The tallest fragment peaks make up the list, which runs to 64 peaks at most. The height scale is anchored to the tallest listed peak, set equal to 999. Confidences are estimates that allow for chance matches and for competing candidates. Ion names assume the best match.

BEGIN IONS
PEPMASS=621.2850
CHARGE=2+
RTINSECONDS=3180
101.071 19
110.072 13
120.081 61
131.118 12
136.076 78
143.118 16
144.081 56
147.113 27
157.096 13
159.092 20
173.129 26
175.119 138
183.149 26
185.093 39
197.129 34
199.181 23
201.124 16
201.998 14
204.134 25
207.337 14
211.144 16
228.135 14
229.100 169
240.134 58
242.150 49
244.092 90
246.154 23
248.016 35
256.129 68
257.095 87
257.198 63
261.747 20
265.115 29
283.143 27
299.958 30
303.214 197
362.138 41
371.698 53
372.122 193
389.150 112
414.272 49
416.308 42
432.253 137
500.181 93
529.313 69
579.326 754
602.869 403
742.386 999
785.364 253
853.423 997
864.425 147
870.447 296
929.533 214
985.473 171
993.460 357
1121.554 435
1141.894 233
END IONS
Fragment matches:
- y1 +R, 175.12
- y2 +K, 303.21
- y3 +E, 432.25
- y4 +F, 579.33
- y5 +Y, 742.39
- y5²⁺, 371.70
- y6 +Q, 870.45
- y7 +D, 985.47
- b2 +C(+39.99)L, 257.10
- b3 +D, 372.12
- b4 +Q, 500.18
- y6-NH3, 853.42
- a2, 229.10
- internal DQ, 244.09
- immonium Q, 101.07
- immonium F, 120.08
- immonium Y, 136.08
Top hit: C(+39.99)LDQYFEKR - fair
Measured neutral mass: 1240.555 Da

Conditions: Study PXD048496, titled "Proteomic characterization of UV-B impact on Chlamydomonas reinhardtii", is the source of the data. This sample is of Chlamydomonas reinhardtii origin. Sample conditions: material: cells, membrane-enriched pellet; treatment: control (UV-B blocked); time: 16 h; medium: High Salt Medium. Digestion protease: trypsin. The mass spectrometer used for acquisition was Q Exactive HF.